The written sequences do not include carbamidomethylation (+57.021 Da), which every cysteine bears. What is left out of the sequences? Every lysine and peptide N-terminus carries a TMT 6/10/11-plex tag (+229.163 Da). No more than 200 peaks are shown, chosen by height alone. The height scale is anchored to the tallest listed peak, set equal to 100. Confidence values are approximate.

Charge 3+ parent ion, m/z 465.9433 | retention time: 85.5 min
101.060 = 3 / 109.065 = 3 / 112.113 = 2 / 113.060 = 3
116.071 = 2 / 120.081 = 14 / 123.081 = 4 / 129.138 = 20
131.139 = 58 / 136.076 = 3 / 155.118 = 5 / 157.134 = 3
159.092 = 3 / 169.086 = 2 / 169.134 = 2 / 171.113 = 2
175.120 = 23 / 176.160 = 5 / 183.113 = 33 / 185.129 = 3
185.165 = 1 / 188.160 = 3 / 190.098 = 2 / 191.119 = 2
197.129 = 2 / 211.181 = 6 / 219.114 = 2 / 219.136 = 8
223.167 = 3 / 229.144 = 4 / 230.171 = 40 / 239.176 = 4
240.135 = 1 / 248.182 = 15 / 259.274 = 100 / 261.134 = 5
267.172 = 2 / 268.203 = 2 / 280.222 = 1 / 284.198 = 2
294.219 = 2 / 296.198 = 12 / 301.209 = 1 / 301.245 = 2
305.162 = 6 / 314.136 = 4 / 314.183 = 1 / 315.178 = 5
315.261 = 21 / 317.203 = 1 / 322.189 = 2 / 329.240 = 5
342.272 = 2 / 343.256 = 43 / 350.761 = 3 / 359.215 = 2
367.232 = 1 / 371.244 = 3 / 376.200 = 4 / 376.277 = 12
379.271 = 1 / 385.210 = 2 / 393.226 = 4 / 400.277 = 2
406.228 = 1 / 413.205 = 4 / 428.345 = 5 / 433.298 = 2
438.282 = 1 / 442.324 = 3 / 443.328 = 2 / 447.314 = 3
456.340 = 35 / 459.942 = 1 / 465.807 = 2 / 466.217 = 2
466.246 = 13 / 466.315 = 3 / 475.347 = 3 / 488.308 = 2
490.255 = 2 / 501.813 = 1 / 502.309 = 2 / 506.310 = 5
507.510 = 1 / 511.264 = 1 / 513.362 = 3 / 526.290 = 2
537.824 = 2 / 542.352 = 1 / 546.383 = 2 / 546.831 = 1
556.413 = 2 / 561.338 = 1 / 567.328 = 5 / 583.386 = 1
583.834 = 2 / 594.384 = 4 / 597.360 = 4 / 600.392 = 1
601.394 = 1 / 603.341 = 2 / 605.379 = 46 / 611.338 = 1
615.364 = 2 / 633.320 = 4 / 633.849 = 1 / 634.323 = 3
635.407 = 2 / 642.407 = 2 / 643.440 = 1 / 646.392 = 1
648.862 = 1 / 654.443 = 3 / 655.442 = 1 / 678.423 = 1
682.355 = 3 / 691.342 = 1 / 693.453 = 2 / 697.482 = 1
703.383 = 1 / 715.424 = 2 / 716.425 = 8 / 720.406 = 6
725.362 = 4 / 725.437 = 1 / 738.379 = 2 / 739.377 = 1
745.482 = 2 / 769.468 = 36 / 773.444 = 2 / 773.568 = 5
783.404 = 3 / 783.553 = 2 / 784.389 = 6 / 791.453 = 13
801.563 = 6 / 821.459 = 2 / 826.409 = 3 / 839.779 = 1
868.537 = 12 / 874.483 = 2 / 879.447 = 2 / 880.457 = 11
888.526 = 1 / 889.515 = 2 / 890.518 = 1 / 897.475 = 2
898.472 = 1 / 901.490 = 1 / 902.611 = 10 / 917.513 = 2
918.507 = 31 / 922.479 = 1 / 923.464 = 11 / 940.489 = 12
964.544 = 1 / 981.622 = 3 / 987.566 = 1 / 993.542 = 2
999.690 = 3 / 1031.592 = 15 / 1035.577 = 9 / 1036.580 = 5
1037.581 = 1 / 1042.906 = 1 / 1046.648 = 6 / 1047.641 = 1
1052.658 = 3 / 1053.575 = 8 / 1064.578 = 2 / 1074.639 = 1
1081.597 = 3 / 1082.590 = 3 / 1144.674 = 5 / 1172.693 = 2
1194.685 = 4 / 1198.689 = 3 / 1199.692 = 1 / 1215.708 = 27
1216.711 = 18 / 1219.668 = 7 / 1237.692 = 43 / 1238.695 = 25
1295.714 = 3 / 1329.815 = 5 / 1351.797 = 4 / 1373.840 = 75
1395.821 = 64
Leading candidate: IIPTDVIAFR, carrying a sodium ion in place of a proton (+21.982 Da) at an undetermined site (0.45); else IIPTDVLAFR plus a sodium ion in place of a proton (+21.982 Da), site not determined (0.45)
These differ only by I and L, which have the same mass.
Measured neutral mass: 1394.808 Da
Identified fragments, taking the likeliest candidate:
* 1395.821 = parent
* 131.139 = reporter
* 605.379 = y5
* 343.256 = b1
* 230.171 = whole tag
* 456.340 = b2
* 175.120 = y1
* 315.261 = a1
* 129.138 = reporter
* 120.081 = imm F
* 791.453 = b5
* 940.489 = y8
* 923.464 = y8-NH3
* 1053.575 = y9
* 1046.648 = a8
* 305.162 = y2-NH3
* 506.310 = y4
* 428.345 = a2
* 376.200 = y3-NH3
* 725.362 = y6-NH3
* 393.226 = y3
* 826.409 = y7-NH3
* 654.443 = b4
* 322.189 = y2
* 284.198 = VIA internal
* 773.444 = b5-H2O
* 1074.639 = b8
* 459.942 = parent-H2O^3+
* 922.479 = y8-H2O
* 655.442 = b4 isotope

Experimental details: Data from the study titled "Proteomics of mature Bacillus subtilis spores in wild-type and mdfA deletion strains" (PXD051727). The sample is from Bacillus subtilis PY79. Recorded for this sample: strain: PY79; material: mature spores; extract: high pH reversed-phase peptide fraction; fraction: 7. The protease here was trypsin. Note that the instrument was Orbitrap Fusion.